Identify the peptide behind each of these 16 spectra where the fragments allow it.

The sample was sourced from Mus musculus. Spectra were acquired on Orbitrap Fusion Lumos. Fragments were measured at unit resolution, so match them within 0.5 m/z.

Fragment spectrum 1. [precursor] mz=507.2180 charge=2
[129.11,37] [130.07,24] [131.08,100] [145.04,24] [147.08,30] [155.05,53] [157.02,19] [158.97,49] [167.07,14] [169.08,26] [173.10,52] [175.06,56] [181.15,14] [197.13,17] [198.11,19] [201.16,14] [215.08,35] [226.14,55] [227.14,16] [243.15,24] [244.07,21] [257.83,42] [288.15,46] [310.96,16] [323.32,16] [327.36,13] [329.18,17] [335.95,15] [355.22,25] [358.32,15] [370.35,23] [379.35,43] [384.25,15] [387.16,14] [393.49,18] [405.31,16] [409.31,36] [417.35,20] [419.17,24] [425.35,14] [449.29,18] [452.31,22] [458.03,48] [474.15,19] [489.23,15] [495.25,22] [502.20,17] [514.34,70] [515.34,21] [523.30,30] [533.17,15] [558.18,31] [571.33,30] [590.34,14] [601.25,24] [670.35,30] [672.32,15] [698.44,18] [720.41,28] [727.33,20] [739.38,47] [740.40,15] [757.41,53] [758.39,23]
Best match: SASS[Phospho]SPEIR (toss-up) or SASSS[Phospho]PEIR (long shot) or SAS[Phospho]SSPEIR (long shot)
Protein: Serine/arginine repetitive matrix protein 2 (Srrm2, Q8BTI8)
Fragment ions (top candidate): y1 (175.06), y2 (288.15), y4 (514.34), y4(2+) (257.83), y5 (601.25), b2 (158.97), y1-H2O (157.02), y6-H3PO4 (670.35), y7-H3PO4 (757.41), y7-H3PO4(2+) (379.35), a2 (131.08), parent-H3PO4(2+) (458.03), y4 iso1 (515.34), y7-H3PO4 iso1 (758.39)

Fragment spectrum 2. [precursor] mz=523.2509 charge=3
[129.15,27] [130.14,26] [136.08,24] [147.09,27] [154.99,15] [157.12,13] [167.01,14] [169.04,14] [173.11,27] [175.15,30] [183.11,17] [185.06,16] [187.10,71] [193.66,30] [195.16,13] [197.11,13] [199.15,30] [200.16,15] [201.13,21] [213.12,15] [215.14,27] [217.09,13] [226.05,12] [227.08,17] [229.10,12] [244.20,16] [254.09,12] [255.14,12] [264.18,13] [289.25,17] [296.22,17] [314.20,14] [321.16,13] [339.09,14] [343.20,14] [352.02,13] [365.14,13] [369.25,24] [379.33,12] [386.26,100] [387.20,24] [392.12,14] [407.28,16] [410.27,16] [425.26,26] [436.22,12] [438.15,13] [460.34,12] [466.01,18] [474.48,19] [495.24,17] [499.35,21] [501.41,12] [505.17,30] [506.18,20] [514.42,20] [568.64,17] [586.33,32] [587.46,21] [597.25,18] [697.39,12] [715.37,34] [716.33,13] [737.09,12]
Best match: TISSS[Phospho]PSIESLPGGR (toss-up) or TISSSPS[Phospho]IESLPGGR (long shot) or TISS[Phospho]SPSIESLPGGR (long shot) or TIS[Phospho]SSPSIESLPGGR (long shot)
Protein: TBC1 domain family member 5 (Tbc1d5, Q80XQ2)
Fragment ions (top candidate): y1 (175.15), y3 (289.25), y4 (386.26), y5 (499.35), y6 (586.33), y7 (715.37), b2 (215.14), y1-H2O (157.12), y4-NH3 (369.25), b2-H2O (197.11), a2 (187.10), b14(2+) or y7-H2O (697.39), y4 iso1 (387.20), y7 iso1 (716.33)

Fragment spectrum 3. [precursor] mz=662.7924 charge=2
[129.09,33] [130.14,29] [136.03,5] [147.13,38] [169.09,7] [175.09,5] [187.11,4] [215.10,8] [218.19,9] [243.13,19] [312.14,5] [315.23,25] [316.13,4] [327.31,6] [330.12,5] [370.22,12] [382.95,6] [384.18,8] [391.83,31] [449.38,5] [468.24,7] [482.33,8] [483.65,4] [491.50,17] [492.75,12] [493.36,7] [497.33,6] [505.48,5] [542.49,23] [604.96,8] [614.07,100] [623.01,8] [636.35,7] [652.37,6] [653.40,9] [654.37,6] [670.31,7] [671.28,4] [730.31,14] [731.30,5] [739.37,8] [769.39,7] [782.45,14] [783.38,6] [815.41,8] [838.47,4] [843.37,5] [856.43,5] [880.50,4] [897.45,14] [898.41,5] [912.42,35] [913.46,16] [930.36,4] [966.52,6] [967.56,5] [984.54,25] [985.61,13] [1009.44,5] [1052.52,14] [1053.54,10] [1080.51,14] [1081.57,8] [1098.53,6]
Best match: EGAGEVQS[Phospho]TAAPK (likely) or EGAGEVQST[Phospho]AAPK (long shot)
Fragment ions (top candidate): y1 (147.13), y7 (782.45), y7(2+) (391.83), b2 (187.11), b8 (838.47), y1-H2O (129.09), y6-H2O (636.35), b2-H2O (169.09), b7-H2O (653.40), b12-H3PO4 (1080.51), b4 or y3 (315.23), b10-H3PO4 or y9-H3PO4 (912.42), parent-H3PO4(2+) (614.07)

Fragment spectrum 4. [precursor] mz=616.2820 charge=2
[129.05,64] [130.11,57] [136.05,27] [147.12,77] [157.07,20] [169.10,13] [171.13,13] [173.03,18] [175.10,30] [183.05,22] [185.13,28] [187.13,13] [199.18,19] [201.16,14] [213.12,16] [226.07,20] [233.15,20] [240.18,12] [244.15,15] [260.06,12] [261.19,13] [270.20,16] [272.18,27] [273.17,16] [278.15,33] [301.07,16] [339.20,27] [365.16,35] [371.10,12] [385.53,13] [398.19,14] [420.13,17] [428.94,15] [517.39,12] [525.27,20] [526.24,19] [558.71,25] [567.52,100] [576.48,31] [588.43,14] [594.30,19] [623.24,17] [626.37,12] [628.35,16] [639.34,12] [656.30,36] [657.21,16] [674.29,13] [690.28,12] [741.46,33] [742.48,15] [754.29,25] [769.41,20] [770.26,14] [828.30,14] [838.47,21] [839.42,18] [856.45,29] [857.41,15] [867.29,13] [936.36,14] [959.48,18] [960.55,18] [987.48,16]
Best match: RLS[Phospho]GEMISMK (near certain)
Protein: Potassium channel subfamily K member 13 (Kcnk13, Q8R1P5); Order not fixed by the main ion series: R1-L2, G4-E5
Fragment ions: y1 (147.12), y2 (278.15), y3 (365.16), y7(2+) (398.19), b2 (270.20), b5 (623.24), b6 (754.29), b7 (867.29), y2-H2O (260.06), y2-NH3 (261.19), b3-H3PO4 (339.20), b3-NH3 (420.13), b5-H3PO4 (525.27), b6-H3PO4 (656.30), b7-H3PO4 (769.41), b8-H3PO4 (856.45), b8-H2O (936.36), b8-H3PO4(2+) (428.94), b9-H3PO4 (987.48), a1 or y1-H2O (129.05), parent-H3PO4(2+) (567.52), b6-H3PO4 iso1 (657.21), b8-H3PO4 iso1 (857.41)

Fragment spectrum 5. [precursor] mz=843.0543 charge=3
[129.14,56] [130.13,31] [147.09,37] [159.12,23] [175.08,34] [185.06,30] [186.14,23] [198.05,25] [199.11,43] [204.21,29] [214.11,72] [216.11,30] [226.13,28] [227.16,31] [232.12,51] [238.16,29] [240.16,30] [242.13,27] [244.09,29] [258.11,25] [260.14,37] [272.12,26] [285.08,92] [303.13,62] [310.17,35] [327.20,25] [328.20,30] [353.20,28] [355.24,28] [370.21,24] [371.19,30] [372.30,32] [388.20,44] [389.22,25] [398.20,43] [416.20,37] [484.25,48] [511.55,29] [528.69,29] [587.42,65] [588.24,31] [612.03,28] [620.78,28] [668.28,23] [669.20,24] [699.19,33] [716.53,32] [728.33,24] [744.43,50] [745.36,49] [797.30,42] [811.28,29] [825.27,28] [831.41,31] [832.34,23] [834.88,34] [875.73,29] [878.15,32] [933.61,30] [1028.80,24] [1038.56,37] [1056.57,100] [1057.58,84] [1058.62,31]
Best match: SGSALLQS[Phospho]QSSTEDPKDEPTELK (toss-up) or SGSALLQSQS[Phospho]STEDPKDEPTELK (long shot) or SGSALLQSQSS[Phospho]TEDPKDEPTELK (long shot) or SGSALLQSQSST[Phospho]EDPKDEPTELK (long shot)
Protein: E3 ubiquitin-protein ligase BRE1A (Rnf20, Q5DTM8)
Fragment ions (top candidate): y1 (147.09), y2 (260.14), y3 (389.22), y5 (587.42), y6 (716.53), y7 (831.41), y9 (1056.57), y9(2+) (528.69), b3 (232.12), b4 (303.13), b5 (416.20), y1-H2O (129.14), y2-H2O (242.13), b3-H2O (214.11), b4-H2O (285.08), b5-H2O (398.20), y5 iso1 (588.24), y9 iso1 (1057.58)

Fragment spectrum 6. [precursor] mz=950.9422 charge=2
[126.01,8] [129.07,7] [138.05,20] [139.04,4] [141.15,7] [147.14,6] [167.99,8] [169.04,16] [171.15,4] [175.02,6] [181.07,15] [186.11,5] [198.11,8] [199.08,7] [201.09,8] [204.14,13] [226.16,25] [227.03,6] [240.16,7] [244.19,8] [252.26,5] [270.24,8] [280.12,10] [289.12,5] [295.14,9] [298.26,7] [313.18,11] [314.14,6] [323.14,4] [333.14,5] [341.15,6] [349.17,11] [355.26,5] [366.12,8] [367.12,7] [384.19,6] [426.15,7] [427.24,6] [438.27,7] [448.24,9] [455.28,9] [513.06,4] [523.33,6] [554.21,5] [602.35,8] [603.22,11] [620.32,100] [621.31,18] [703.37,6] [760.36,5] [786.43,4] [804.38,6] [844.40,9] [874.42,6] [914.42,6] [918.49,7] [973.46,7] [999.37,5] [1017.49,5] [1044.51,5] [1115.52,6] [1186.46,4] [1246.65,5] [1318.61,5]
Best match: LSMPQSAAVNTT[Phospho]PPHNR (very likely)
Protein: Ral GTPase-activating protein subunit beta (Ralgapb, Q8BQZ4); Order not fixed by the main ion series: L1-S2, M3-A7, V9-T12
Fragment ions: y1 (175.02), y2 (289.12), y3 (426.15), y4 (523.33), y5 (620.32), y9 (1115.52), y10 (1186.46), b2 (201.09), b8 (786.43), y5-H2O (602.35), y5-NH3 (603.22), y6-H3PO4 (703.37), y7-H3PO4 (804.38), y8-H3PO4 (918.49), y9-H3PO4 (1017.49), y12-H3PO4 (1246.65), y5 iso1 (621.31)

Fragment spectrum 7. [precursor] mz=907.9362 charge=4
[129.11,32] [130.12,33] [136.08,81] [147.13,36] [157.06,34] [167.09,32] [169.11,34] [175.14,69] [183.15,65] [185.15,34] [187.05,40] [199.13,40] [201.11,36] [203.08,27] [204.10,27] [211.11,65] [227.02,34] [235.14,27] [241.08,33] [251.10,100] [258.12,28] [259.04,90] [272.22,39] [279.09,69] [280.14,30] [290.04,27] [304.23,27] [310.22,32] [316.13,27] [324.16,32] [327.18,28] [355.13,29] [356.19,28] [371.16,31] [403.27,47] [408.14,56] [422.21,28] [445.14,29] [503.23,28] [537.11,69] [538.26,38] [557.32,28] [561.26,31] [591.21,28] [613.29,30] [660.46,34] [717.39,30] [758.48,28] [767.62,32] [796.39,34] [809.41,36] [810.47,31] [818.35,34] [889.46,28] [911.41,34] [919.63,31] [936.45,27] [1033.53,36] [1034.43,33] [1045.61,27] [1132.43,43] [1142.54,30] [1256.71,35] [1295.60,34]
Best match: unassigned

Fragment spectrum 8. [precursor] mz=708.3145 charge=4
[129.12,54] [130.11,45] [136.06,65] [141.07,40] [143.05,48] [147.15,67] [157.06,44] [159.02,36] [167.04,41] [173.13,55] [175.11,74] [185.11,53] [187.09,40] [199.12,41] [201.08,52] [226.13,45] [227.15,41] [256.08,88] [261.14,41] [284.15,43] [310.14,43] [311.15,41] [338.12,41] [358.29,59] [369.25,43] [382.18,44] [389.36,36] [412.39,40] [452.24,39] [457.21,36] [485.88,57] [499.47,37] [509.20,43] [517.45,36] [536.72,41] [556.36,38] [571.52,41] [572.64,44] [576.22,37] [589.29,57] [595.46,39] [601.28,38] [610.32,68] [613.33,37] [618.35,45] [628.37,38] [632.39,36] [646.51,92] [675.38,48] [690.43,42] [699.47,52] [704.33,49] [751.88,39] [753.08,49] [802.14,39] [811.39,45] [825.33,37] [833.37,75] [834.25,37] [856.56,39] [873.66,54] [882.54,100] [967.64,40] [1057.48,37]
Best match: S[Phospho]SVITSLEGLGSDNVFSSHEDNHYR (toss-up) or SS[Phospho]VITSLEGLGSDNVFSSHEDNHYR (toss-up)
Protein: WD repeat and FYVE domain-containing protein 3 (Wdfy3, Q6VNB8)
Fragment ions (top candidate): y1 (175.11), y2 (338.12), y4 (589.29), y5 (704.33), y6 (833.37), y8 (1057.48), y12(2+) (753.08), y15(2+) (882.54), y17(2+) (967.64), b4-H3PO4 (369.25), b2-H3PO4 or y1-H2O (157.06), imm Y (136.06), y6 iso1 (834.25)

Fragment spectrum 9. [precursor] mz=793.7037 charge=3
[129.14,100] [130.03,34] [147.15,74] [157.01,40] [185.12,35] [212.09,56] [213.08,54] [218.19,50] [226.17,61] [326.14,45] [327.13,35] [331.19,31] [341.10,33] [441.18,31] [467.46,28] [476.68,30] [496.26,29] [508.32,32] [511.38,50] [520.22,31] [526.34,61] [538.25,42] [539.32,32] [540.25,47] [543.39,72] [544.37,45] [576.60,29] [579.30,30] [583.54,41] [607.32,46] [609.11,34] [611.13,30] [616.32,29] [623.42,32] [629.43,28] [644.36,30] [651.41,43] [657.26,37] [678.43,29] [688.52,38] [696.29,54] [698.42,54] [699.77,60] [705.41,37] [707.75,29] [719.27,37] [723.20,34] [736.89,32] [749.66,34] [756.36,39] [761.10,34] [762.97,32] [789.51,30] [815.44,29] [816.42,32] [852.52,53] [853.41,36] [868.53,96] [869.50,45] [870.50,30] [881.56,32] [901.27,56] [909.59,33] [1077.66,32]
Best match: KPNTVSTSHSGSFT[Phospho]PNNPDLAK (likely) or KPNTVSTSHSGS[Phospho]FTPNNPDLAK (long shot) or KPNTVSTSHS[Phospho]GSFTPNNPDLAK (long shot)
Protein: Rap1 GTPase-activating protein 1 (Rap1gap, A2ALS5)
Fragment ions (top candidate): y1 (147.15), y2 (218.19), y3 (331.19), y5 (543.39), y6 (657.26), y8 (868.53), y20(2+) (1077.66), b2 (226.17), b4 (441.18), b5 (540.25), b8 (815.44), b14(2+) (756.36), y1-H2O (129.14), b14-H3PO4(2+) (707.75), b9(2+) or y9-H3PO4(2+) (476.68), parent-H3PO4(3+) (761.10), y8 iso1 (869.50)

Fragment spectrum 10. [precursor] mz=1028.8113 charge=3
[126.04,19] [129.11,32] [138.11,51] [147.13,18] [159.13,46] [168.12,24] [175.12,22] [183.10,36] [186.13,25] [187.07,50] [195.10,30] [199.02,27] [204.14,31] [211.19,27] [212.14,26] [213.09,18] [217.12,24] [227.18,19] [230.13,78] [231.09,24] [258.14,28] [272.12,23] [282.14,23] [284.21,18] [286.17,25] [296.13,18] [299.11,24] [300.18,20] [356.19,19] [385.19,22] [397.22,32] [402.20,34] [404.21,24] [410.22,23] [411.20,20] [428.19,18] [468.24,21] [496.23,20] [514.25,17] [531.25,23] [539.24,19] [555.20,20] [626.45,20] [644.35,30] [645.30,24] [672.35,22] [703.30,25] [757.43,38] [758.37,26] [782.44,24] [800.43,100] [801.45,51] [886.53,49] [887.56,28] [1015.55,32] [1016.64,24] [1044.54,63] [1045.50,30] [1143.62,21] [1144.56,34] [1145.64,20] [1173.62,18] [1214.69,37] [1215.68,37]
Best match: no confident match

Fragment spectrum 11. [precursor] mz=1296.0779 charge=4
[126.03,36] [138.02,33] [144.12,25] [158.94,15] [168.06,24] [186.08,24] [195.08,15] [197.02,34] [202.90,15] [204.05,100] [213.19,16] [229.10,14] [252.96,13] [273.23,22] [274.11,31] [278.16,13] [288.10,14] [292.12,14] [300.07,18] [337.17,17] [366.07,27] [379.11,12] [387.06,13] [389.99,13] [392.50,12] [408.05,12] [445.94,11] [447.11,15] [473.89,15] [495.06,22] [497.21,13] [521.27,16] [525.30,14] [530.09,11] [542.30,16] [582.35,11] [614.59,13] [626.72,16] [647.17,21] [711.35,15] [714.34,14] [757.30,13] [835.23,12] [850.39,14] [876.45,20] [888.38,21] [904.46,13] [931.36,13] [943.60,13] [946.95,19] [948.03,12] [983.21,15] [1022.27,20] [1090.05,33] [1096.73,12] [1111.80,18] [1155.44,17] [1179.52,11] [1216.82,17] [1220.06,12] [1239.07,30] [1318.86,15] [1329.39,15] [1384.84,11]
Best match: no reliable match

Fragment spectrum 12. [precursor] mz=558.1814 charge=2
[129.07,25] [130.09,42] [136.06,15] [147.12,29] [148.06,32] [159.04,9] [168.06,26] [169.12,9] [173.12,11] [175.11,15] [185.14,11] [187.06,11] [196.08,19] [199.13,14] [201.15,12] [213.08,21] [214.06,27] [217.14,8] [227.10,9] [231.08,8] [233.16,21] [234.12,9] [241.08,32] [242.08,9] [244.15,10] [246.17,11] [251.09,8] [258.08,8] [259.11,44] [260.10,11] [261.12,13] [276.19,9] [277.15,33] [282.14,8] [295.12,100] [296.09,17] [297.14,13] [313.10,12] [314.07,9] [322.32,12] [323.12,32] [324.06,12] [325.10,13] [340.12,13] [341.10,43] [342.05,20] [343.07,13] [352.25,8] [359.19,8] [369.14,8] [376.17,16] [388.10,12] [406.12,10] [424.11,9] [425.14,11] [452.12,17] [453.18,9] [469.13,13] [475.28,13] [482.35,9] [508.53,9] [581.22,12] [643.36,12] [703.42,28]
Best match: no confident match

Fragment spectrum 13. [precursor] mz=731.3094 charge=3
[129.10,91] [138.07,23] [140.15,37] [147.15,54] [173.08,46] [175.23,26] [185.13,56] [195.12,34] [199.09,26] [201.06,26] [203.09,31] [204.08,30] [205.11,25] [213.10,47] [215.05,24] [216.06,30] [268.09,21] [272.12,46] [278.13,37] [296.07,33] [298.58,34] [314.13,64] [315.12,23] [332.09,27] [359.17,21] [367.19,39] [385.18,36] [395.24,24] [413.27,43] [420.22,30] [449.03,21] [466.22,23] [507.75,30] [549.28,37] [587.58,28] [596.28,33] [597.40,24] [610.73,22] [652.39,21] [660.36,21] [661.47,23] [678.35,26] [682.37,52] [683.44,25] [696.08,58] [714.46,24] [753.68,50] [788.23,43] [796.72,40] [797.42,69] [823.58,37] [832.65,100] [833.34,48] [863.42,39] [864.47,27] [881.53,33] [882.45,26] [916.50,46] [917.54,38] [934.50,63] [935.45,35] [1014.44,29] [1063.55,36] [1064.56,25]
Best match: ETTVASDS[Phospho]EEEAGKEESSVK (very likely) or ETTVAS[Phospho]DSEEEAGKEESSVK (long shot)
Protein: Protein IWS1 homolog (Iws1, Q8C1D8); Order not fixed by the main ion series: E1-T3, V4-S8, G13-K14, S17-V19
Fragment ions (top candidate): y1 (147.15), y4 (420.22), y5 (549.28), y6 (678.35), y8 (863.42), y9 (934.50), y10 (1063.55), y12(2+) (661.47), b3 (332.09), y1-H2O (129.10), y6-H2O (660.36), y12-H2O(2+) (652.39), b19-H2O(2+) (1014.44), a2 (203.09), y16(2+) or b17-H3PO4(2+) (881.53), y8 iso1 (864.47), y9 iso1 (935.45), y10 iso1 (1064.56)

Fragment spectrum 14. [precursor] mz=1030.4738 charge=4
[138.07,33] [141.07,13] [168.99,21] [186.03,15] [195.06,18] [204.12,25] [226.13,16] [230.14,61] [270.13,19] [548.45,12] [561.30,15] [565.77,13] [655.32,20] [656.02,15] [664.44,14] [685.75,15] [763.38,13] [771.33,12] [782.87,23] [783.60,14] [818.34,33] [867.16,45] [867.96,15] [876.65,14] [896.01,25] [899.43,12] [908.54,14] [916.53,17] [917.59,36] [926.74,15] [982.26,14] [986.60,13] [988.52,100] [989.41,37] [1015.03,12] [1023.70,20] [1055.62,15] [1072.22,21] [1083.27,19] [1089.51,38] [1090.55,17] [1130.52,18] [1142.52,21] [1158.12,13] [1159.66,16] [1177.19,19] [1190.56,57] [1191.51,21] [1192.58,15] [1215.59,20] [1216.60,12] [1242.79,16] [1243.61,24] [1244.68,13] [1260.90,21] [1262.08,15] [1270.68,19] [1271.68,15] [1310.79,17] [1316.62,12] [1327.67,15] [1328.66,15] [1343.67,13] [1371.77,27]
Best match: unassigned

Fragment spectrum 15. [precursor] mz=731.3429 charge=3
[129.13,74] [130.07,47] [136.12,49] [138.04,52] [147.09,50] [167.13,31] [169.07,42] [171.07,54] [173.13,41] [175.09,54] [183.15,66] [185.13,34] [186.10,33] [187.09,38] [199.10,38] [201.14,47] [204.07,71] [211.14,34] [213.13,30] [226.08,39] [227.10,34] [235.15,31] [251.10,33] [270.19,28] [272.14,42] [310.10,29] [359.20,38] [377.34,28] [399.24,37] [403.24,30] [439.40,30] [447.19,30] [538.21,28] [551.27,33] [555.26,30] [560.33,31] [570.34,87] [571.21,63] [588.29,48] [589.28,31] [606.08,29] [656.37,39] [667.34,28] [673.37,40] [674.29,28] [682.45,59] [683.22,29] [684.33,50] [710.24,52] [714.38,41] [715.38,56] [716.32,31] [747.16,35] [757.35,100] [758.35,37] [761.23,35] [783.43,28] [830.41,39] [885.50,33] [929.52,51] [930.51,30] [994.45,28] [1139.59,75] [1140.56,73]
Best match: ST[Phospho]PTAEDVTAPLVDERAPDK (likely) or S[Phospho]TPTAEDVTAPLVDERAPDK (long shot)
Protein: Microtubule-associated protein tau (Mapt, P10637)
Fragment ions (top candidate): y1 (147.09), y3 (359.20), y6 (715.38), y7 (830.41), y8 (929.52), y10 (1139.59), y10(2+) (570.34), y11(2+) (606.08), y12(2+) (656.37), b5 (538.21), b6 (667.34), y1-H2O (129.13), b2-H3PO4 (171.07), b7-H3PO4 (684.33), b8-H3PO4 (783.43), y6 iso1 (716.32), y8 iso1 (930.51)

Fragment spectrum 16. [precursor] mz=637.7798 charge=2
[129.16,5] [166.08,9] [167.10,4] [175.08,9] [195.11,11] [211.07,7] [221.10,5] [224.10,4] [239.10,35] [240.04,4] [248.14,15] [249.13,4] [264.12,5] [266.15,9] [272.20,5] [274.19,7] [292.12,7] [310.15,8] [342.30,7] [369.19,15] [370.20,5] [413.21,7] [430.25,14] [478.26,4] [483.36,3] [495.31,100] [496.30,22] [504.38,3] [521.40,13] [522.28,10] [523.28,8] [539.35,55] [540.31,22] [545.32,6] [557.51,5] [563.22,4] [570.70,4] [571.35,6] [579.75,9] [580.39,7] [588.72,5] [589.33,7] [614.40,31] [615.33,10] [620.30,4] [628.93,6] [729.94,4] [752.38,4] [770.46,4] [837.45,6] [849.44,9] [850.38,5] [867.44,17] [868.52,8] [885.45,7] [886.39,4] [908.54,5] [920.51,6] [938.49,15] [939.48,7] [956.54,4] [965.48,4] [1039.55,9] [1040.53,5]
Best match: HTAPSS[Phospho]PSPGTR (likely) or HTAPS[Phospho]SPSPGTR (long shot)
Protein: Transforming growth factor-beta receptor-associated protein 1 (Tgfbrap1, Q3UR70)
Fragment ions (top candidate): y1 (175.08), y4 (430.25), y6 (614.40), y9 (965.48), y9(2+) (483.36), b2 (239.10), b3 (310.15), y4-NH3 (413.21), y7-H3PO4(2+) (342.30), y8-H3PO4 (770.46), y9-H3PO4 (867.44), y10-H3PO4 (938.49), y11-H3PO4 (1039.55), b2-H2O (221.10), b3-H2O (292.12), b6-H3PO4 (563.22), a2 (211.07), parent-H2O(2+) (628.93), y6 iso1 (615.33), y9-H3PO4 iso1 (868.52), y10-H3PO4 iso1 (939.48), y11-H3PO4 iso1 (1040.53)